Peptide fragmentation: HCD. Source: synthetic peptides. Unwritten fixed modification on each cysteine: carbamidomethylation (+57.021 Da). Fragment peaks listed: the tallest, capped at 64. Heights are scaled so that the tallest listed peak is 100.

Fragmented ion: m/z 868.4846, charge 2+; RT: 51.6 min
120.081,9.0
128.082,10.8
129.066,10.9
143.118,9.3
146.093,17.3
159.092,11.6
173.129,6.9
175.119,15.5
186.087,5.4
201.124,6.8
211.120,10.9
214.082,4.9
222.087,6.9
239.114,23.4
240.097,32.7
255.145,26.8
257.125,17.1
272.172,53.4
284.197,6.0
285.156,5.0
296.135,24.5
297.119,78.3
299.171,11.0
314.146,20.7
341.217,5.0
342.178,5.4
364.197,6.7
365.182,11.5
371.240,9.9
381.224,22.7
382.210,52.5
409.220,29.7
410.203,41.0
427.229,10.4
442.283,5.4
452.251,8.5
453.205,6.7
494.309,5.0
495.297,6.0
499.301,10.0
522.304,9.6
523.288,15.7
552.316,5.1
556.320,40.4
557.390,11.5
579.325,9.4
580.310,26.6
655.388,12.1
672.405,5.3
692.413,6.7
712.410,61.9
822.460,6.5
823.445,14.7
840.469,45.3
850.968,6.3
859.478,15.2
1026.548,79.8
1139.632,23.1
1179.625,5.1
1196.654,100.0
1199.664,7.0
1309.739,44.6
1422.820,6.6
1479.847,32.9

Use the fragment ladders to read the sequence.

A neutral mass of 1734.955 Da follows from the precursor at m/z 868.4846 with charge 2+.

y ladder, read from the C-terminal end, beginning with water plus a proton (19.018):
y1 175.119: +156.101 = R
y2 272.172: +97.053 = P
y3 371.240: +99.068 = V
y? 499.301: +128.061 = possibly Q, or A + G
y? 556.320: +57.019 = G
y? 655.388: +99.068 = V
y? 712.410: +57.022 = G
y? 840.469: +128.059 = Q
y? 1026.548: +186.079 = W
y? 1139.632: +113.084 = L/I
y? 1196.654: +57.022 = G
y? 1309.739: +113.085 = L/I
y? 1422.820: +113.081 = L/I
y? 1479.847: +57.027 = G
Final y -> MH+: 256.11 = tentatively Q + Q

The b ions, taken from the N-terminus, build up from a proton (1.007):
b2 257.125: +256.118 = tentatively Q + Q
b3 314.146: +57.021 = G
b4 427.229: +113.083 = L/I

Sequence with mass gaps: [256.118 Da]GLLGLWQGVG[128.061 Da]VPR. L = Leu or Ile.

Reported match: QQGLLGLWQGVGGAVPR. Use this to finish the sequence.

QQ weighs 256.117, for the gap of 256.118.
GA weighs 128.059, for the gap of 128.061.
The peptide's calculated mass is 1734.953 Da.

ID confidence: 99%
What each peak is: 1196.654 is y12, 1026.548 is y10, 297.119 is b3-NH3, 712.410 is y8, 272.172 is y2, 840.469 is y9, 1309.739 is y13, 410.203 is b4-NH3, 556.320 is y6, 1479.847 is y15, 240.097 is b2-NH3, 409.220 is b4-H2O, 255.145 is y2-NH3, 580.310 is b6-NH3, 296.135 is b3-H2O, 239.114 is b2-H2O, 1139.632 is y11, 314.146 is b3, 257.125 is b2, 523.288 is b5-NH3, 175.119 is y1, 859.478 is precursor-H2O++, 823.445 is y9-NH3, 655.388 is y7, 159.092 is imm W, 299.171 is int. QGL, 129.066 is int. GA, 427.229 is b4, 499.301 is y5, 371.240 is y3, 522.304 is b5-H2O, 579.325 is b6-H2O, 692.413 is b7-H2O, 1422.820 is y14, 284.197 is int. GLL, 186.087 is int. QG, 342.178 is int. QGVG, 1179.625 is y12-NH3, 285.156 is int. QGV, 341.217 is int. GLLG